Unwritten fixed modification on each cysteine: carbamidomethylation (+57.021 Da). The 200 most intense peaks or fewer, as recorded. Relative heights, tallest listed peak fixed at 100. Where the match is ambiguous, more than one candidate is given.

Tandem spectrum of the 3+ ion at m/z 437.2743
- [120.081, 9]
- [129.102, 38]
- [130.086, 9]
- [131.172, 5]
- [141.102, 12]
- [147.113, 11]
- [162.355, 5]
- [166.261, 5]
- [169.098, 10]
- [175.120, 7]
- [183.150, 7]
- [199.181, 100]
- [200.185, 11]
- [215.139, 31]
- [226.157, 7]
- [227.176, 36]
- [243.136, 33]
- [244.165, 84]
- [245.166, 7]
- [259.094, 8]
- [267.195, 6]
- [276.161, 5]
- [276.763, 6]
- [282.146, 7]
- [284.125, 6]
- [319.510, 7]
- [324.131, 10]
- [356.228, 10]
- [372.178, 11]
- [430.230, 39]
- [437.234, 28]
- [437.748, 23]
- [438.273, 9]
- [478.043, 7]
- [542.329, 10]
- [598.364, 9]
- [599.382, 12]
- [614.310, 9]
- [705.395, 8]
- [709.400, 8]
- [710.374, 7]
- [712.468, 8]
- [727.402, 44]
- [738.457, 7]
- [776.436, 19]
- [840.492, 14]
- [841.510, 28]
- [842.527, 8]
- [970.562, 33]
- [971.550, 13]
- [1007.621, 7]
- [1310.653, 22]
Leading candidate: ILIEELNKIPK
Confidence: 0.60
Not ruled out: ILLEELNKIPK (confidence 0.40)
I/L variants: identical fragment masses.
Matched peaks (best match):
- 147.113: y1
- 244.165: y2
- 599.382: y5
- 712.468: y6
- 841.510: y7
- 970.562: y8
- 542.329: y9²⁺
- 227.176: b2
- 129.102: y1-H2O
- 130.086: y1-NH3
- 226.157: y2-H2O
- 199.181: a2
- 215.139: int(IE-CO)
- 243.136: int(IE)
- 259.094: int(EE)
- 356.228: int(LNK)
- 372.178: int(IEE)
- 200.185: a2+i
- 245.166: y2+i

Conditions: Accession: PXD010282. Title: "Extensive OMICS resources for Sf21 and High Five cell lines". Species listed for the study: Spodoptera frugiperda and Trichoplusia ni. The sample: strain: High Five; material: cells; extract: tryptic peptides, high pH reversed-phase prefractionated; method: MaxQuant Andromeda peak list, HCD FTMS. Enzyme used for proteolysis: trypsin. Note that fragments of known charge are reported as if singly charged.